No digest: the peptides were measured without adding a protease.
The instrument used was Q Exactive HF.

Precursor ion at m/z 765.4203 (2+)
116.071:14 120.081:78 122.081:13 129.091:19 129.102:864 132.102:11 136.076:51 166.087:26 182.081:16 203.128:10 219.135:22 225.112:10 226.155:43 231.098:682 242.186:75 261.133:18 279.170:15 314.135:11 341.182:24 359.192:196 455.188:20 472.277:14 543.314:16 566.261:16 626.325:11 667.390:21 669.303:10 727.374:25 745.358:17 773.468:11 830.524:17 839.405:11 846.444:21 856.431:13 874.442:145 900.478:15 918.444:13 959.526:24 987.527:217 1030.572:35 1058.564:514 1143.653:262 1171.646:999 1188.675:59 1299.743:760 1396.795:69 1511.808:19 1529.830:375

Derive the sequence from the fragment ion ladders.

Since the precursor at m/z 765.4203 has charge 2+, its neutral mass is 1528.826 Da.

y-ion series, C-terminus onward, starting at 19.018 (water plus a proton):
y2 231.098: +212.080 = a gap that fits D + P (order open)
y3 359.192: +128.094 = K
y4 472.277: +113.085 = L/I
y5 543.314: +71.037 = A
Beyond the last y ion, up to the whole peptide (MH+): 986.52 = a gap of unknown composition

Series: b; read from: N-terminus; start: a proton (1.007):
b? 341.182: +340.175 = a gap of unknown composition
b? 626.325: +285.143 = a gap that fits E + R, or V + W (order open)
b? 727.374: +101.049 = T
b? 874.442: +147.068 = F
b? 987.527: +113.085 = L/I
b? 1058.564: +71.037 = A
b? 1171.646: +113.082 = L/I
b? 1299.743: +128.097 = K
b? 1396.795: +97.052 = P
From the last b ion to the whole peptide (MH+ - H2O): 115.03 = D

That gives <gap 340.175><gap 285.143>TFLALKPD; these steps do not settle the rest. Mass does not tell L from I, so L stands for either.

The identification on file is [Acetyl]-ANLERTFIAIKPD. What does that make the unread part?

- [Acetyl]-ANL: calculated 340.175, observed 340.175
- ER: calculated 285.144, observed 285.143
The whole peptide comes to 1528.825 Da, against 1528.826 measured.

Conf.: 0.99
Assignments: 231.098 -> y2; 359.192 -> y3; 472.277 -> y4; 543.314 -> y5; 341.182 -> b3; 626.325 -> b5; 727.374 -> b6; 874.442 -> b7; 987.527 -> b8; 1058.564 -> b9; 1171.646 -> b10; 1299.743 -> b11; 1396.795 -> b12; 856.431 -> b7-H2O; 846.444 -> a7; 959.526 -> a8; 1030.572 -> a9; 1143.653 -> a10; 1529.830 -> precursor; 226.155 -> int KP; 242.186 -> int IK; 120.081 -> F immonium